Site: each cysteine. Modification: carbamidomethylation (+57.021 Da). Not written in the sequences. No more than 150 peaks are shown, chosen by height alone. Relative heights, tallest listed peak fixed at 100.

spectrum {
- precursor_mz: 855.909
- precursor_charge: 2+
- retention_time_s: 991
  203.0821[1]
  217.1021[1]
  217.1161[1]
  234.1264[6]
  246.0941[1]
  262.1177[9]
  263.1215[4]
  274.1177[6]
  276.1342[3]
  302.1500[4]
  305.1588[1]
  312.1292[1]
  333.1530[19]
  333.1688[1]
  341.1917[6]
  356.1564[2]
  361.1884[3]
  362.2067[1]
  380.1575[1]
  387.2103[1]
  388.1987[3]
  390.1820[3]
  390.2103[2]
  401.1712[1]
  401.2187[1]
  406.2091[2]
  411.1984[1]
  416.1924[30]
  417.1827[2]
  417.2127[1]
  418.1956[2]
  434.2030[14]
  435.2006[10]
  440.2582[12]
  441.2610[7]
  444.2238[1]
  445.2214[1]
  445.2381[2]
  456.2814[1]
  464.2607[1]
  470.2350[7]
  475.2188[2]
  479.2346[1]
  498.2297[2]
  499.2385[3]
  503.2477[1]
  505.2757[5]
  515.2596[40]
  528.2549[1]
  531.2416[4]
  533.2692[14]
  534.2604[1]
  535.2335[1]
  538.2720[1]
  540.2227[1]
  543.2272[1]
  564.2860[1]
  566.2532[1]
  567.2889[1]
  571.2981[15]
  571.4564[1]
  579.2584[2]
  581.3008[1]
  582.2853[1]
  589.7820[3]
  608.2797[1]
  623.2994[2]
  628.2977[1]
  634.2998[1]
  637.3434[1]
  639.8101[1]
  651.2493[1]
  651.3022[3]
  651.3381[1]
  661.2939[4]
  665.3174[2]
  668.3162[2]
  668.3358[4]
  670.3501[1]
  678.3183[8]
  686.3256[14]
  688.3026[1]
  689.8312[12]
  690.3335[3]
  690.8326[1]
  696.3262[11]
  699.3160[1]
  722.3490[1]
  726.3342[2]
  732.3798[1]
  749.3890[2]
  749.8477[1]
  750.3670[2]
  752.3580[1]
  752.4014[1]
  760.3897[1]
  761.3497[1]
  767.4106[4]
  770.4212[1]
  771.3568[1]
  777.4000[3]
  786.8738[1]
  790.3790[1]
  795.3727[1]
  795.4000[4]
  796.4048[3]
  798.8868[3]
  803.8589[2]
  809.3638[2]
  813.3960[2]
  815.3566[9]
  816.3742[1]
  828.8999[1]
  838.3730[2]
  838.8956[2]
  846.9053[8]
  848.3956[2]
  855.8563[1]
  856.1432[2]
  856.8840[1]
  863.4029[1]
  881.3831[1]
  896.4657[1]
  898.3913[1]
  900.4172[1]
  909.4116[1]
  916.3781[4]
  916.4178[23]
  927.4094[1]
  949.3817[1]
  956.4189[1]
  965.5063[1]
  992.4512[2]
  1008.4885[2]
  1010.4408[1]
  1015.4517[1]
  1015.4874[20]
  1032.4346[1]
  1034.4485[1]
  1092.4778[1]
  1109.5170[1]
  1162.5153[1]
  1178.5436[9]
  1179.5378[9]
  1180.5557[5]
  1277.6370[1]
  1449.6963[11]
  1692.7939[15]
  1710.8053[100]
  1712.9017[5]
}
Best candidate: NFATVYVTEN[Deamidated]MVGHK (99%)
Bond coverage: 12 of 14
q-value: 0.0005
Measured neutral mass: 1709.803 Da
Ion assignments: 234.1264 [a2]; 262.1177 [b2]; 305.1588 [a3]; 333.1530 [b3]; 341.1917 [y3]; 362.2067 [VYV internal]; 406.2091 [a4]; 416.1924 [b4-H2O]; 417.1827 [b4-NH3]; 434.2030 [b4]; 440.2582 [y4]; 441.2610 [y4 isotope]; 499.2385 [y9-H2O++]; 505.2757 [a5]; 515.2596 [b5-H2O]; 533.2692 [b5]; 571.2981 [y5]; 589.7820 [y10++]; 668.3358 [a6]; 678.3183 [b6-H2O]; 686.3256 [y6]; 689.8312 [y12++]; 690.3335 [y12++ isotope]; 690.8326 [y12++ 2nd isotope]; 696.3262 [b6]; 777.4000 [b7-H2O]; 790.3790 [y14-NH3++]; 795.4000 [b7]; 796.4048 [b7 isotope]; 798.8868 [y14++]; 815.3566 [y7]; 846.9053 [precursor-H2O++]; 898.3913 [y8-H2O]; 916.4178 [y8]; 1015.4874 [y9]; 1178.5436 [y10]; 1179.5378 [y10 isotope]; 1277.6370 [y11]; 1449.6963 [y13]; 1710.8053 [precursor]

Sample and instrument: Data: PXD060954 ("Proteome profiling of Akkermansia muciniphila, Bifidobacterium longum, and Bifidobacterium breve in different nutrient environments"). Sampled organism(s): Akkermansia muciniphila ATCC BAA-835. Conditions of this sample: strain: ATCC BAA-835; treatment: monoculture; medium: BHI base medium; material: cell pellet; time: 24 h. The enzyme used for digestion was trypsin. These spectra were measured on timsTOF Pro.